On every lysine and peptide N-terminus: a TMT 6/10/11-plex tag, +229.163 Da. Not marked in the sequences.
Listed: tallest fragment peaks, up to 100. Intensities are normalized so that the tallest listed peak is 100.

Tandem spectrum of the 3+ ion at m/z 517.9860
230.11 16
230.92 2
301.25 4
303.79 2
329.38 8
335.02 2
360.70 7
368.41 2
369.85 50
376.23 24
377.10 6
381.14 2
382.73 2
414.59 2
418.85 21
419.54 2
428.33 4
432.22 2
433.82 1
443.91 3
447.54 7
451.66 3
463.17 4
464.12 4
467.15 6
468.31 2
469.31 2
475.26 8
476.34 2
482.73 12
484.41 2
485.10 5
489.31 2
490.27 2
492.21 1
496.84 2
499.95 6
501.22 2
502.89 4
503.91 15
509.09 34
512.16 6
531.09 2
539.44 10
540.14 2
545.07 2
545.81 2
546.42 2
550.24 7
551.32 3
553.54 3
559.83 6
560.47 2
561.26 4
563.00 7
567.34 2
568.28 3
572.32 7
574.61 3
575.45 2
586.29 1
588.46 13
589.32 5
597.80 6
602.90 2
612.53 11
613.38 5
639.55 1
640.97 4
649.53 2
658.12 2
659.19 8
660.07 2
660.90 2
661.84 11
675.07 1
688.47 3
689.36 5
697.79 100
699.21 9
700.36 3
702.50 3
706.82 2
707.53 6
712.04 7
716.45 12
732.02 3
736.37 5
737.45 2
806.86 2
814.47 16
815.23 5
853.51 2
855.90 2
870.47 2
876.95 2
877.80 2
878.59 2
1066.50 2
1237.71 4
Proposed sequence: VVGTIDQLVK, carrying a sodium ion in place of a proton (+21.982 Da) at an undetermined site
Est. probability: 90%
Runners-up: none
Protein: SURP and G-patch domain-containing protein 2 (SUGP2, Q8IX01); Species: Homo sapiens; Precursor neutral mass: 1550.936 Da
Ions assigned: 301.25 is a1, 329.38 is b1, 376.23 is y1, 377.10 is y1 isotope, 418.85 is b6^2, 428.33 is b2, 475.26 is y2, 476.34 is y2 isotope, 482.73 is b7^2, 539.44 is b8^2, 563.00 is y8^2, 588.46 is y3, 589.32 is y3 isotope, 612.53 is y9^2, 716.45 is y4, 853.51 is y5

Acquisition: Species of origin: Homo sapiens. Sample conditions: material: nuclear lysate; extract: streptavidin enrichment of biotin-tagged chromatin proteins. The peptides result from digestion with trypsin. Mass spectrometer LTQ Orbitrap, fragmentation CID. MS2 resolution: low (0.5 m/z tolerance).